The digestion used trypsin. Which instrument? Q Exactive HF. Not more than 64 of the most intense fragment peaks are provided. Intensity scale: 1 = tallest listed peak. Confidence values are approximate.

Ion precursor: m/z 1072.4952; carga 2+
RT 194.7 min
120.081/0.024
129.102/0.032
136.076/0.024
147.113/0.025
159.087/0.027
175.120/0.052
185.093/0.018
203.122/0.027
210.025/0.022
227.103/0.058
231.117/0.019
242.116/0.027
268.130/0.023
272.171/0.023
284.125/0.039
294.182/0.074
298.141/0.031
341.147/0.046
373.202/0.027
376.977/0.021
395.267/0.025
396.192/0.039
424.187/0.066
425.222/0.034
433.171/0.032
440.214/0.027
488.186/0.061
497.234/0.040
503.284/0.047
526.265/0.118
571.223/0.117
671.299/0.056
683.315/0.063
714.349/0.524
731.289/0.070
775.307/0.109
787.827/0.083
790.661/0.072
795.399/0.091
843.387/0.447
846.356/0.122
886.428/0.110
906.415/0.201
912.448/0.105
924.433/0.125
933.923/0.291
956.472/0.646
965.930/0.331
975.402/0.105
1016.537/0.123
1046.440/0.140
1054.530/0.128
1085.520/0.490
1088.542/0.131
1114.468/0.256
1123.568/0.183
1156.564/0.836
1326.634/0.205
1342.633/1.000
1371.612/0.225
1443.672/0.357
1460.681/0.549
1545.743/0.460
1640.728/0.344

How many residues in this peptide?
Peptide length = 20 residues.

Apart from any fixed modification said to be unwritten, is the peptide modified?
Yes, oxidation on M8.

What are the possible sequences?
AAAPEGGM(ox)TWAELESTTMFK
Probability correct: 99%
Alternative assignments: none

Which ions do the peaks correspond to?
y1	147.113
y2	294.182
y3	425.222
y4	526.265
y6	714.349
y7	843.387
y8	956.472
y9	1085.520
y10	1156.564
y11	1342.633
y12	1443.672
y17^2	965.930
b5	440.214
b6	497.234
y1-H2O	129.102
int(PE)	227.103
int(PEG)	284.125
int(APE)	298.141
int(PEGG)	341.147
immonium F	120.081

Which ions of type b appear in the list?
b5 and b6.

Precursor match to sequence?
theoretical_mz=1072.4874; error=+7.3 ppm.